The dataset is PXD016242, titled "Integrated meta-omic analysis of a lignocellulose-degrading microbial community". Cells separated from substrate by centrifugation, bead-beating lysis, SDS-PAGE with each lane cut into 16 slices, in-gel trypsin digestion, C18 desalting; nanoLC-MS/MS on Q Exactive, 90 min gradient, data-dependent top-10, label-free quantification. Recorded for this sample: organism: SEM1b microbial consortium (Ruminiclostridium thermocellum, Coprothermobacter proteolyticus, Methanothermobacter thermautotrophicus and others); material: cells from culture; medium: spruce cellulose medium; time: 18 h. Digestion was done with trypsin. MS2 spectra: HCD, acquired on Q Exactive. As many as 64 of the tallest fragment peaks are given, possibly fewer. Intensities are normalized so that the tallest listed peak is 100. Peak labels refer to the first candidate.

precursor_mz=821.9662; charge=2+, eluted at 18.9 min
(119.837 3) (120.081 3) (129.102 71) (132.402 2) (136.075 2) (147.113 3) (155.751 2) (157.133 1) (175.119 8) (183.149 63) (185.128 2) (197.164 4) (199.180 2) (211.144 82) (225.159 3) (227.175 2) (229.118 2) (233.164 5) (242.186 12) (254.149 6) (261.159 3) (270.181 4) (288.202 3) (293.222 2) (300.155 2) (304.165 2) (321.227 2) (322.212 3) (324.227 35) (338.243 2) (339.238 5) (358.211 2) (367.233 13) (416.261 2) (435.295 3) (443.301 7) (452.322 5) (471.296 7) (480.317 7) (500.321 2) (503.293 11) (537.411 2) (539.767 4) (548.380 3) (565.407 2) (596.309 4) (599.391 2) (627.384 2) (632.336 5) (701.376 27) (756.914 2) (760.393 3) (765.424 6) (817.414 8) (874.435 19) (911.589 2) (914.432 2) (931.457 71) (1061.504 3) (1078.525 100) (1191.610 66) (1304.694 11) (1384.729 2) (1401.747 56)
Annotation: [(175.119, "y1 +R"), (288.202, "y2 +L"), (416.261, "y3 +Q"), (503.293, "y4 +S"), (632.336, "y5 +E"), (760.393, "y6 +Q"), (817.414, "y7 +G"), (874.435, "y8 +G"), (931.457, "y9 +G"), (1078.525, "y10 +F"), (539.767, "y10(2+)"), (1191.610, "y11 +I"), (596.309, "y11(2+)"), (1304.694, "y12 +I"), (1401.747, "y13 +P"), (701.376, "y13(2+)"), (765.424, "y14(2+) +K"), (242.186, "b2 +LK"), (339.238, "b3 +P"), (452.322, "b4 +I"), (565.407, "b5 +I"), (914.432, "y9-17"), (1061.504, "y10-17"), (1384.729, "y13-17"), (756.914, "y14-17(2+)"), (225.159, "b2-17"), (321.227, "b3-18"), (322.212, "b3-17"), (435.295, "b4-17"), (548.380, "b5-17"), (537.411, "a5"), (183.149, "int PI-28"), (199.180, "int II-28"), (211.144, "int PI"), (227.175, "int II"), (233.164, "int IF-28"), (261.159, "int IF"), (324.227, "int PII"), (471.296, "int PIIF"), (120.081, "immonium F")]
Likeliest peptide: LKPIIFGGGQESQLR, 99%
Formula: C74H123N21O21 | Monoisotopic mass: 1641.9202 Da | Mass error: -1.5 ppm | Matched intensity: 82% | Bond coverage: 14 of 14 | Protein match: cysteine desulfurase (Cthe_1064, A3DEB7) | Position in protein: 223-237 | Organism: Acetivibrio thermocellus | Neutral mass: 1641.918 Da | Stretches of unproven order: none